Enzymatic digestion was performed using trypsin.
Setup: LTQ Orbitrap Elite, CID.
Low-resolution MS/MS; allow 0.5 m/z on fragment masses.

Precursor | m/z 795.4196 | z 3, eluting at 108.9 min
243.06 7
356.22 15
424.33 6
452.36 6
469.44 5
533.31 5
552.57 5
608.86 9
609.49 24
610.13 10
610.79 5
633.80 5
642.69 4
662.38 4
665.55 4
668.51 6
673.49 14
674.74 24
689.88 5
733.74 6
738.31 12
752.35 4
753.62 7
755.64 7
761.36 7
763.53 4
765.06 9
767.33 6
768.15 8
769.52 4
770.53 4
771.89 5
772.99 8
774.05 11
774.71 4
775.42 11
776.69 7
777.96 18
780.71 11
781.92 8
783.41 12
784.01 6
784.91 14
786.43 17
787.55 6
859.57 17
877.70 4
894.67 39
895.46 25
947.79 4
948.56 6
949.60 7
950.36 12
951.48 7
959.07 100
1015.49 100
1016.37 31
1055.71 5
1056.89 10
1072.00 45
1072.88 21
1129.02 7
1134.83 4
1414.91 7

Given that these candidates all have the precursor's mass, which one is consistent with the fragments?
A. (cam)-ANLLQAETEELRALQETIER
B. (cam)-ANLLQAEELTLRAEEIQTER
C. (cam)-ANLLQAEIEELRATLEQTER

C, namely (cam)-ANLLQAEIEELRATLEQTER.

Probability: 85%
Matched peaks: 533.31 -> y4 | 662.38 -> y5 | 775.42 -> y6 | 608.86 -> y10++ | 673.49 -> y11++ | 738.31 -> y12++ | 894.67 -> y15++ | 1015.49 -> y17++ | 1072.00 -> y18++ | 243.06 -> b2 | 356.22 -> b3 | 469.44 -> b4 | 668.51 -> b6 | 949.60 -> y16-H2O++